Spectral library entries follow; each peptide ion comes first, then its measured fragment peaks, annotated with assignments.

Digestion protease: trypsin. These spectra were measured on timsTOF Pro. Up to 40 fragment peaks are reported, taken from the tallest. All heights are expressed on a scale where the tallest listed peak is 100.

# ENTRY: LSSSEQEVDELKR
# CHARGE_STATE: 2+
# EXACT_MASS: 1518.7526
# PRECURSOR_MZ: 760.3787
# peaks
(244.089,5)
(321.137,5)
(404.165,5)
(416.302,7) y3
(486.225,6) b5-18
(500.262,6) y8-17^2+
(506.262,5)
(509.277,8)
(519.198,6)
(545.234,5)
(545.344,6) y4
(545.402,6)
(546.338,5)
(549.267,6)
(585.339,5)
(604.297,6)
(617.314,5)
(626.847,5)
(651.329,5) y11-18^2+
(651.722,5)
(660.326,24) y11^2+
(660.368,11) y5
(661.362,10)
(668.323,5)
(677.321,5)
(695.846,5)
(696.849,7)
(732.407,5)
(743.366,6)
(744.313,5) b7-17
(748.393,5)
(751.403,12)
(888.485,9) y7
(936.409,5)
(976.434,7)
(1016.540,14) y8
(1046.536,5)
(1146.574,6)
(1407.680,20)
(1518.768,100)
$$$$
Confidence: 99%